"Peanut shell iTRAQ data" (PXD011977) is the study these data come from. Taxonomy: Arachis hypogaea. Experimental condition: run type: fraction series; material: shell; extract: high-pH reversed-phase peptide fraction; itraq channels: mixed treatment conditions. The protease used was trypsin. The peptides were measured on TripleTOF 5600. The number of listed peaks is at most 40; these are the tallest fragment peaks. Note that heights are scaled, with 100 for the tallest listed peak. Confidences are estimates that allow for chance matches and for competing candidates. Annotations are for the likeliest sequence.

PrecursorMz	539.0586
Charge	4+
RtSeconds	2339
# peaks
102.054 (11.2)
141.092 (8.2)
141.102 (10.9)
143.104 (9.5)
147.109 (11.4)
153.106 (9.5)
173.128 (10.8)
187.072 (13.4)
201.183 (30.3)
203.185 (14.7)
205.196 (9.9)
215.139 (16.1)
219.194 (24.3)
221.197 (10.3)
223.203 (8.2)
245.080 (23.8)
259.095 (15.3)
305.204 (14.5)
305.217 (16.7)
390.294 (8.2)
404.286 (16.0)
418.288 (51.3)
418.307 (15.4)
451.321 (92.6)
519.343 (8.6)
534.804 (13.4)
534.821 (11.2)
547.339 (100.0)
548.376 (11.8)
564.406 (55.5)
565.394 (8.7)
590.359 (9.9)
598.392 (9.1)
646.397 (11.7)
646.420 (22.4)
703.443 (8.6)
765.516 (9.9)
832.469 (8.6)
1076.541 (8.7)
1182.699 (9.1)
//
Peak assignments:
451.321 → y1 +K[+304.2054]
564.406 → y2 +L
547.339 → b2 +[+304.2054]-LE
646.397 → b3 +V
703.443 → b4 +G
832.469 → b5 +E
1076.541 → b7 +DE
390.294 → a1
519.343 → a2
534.804 → precursor-NH3(4+)
187.072 → int(GE)
259.095 → int(EE)
102.054 → E immonium
Putative peptide: [+304.2054]-LEVGEDEEALSILK[+304.2054], probability 99%
Precursor mass error: -1.6 ppm
Matched intensity: 47%
Bonds covered: 7 of 13
Order not fixed by the main ion series: L1-E2, D6-E7, E8-I12